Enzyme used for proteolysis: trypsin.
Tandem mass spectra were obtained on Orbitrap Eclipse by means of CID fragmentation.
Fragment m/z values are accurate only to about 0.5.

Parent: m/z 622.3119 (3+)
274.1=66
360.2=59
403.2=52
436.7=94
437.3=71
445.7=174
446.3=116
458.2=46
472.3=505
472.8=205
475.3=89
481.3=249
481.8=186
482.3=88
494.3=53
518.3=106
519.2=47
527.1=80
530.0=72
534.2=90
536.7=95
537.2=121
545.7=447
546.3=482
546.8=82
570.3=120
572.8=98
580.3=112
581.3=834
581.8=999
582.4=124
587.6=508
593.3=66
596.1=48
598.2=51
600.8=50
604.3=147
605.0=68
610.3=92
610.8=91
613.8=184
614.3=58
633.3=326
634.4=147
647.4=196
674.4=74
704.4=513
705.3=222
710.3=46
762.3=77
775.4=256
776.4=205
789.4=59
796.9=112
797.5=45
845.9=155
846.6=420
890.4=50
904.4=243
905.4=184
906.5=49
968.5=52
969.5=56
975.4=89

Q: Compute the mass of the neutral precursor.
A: With 1.00728 as the proton mass, (m/z − 1.00728) × 3 = 1863.914 Da.

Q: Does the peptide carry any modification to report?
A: Yes, the peptide is modified: a TMTpro tag on the N-terminus.

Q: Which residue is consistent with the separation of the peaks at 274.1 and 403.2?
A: That is a gap of 129.1, so it matches glutamate (E) (residue mass 129.0).

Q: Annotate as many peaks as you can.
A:
  274.1 y2
  403.2 y3
  518.3 y4
  633.3 y5
  704.4 y6
  775.4 y7
  904.4 y8
  975.4 y9
  475.3 b2
  789.4 b6
  890.4 b7
  481.3 b8 2+
  545.7 b9 2+
  581.8 b10 2+
  845.9 b15 2+
  472.3 b8-H2O 2+
  519.2 y4 iso1
  634.4 y5 iso1
  705.3 y6 iso1

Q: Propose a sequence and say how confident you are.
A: (tmtpro)-AVAGADTAEAADDEVR
ID confidence: 0.99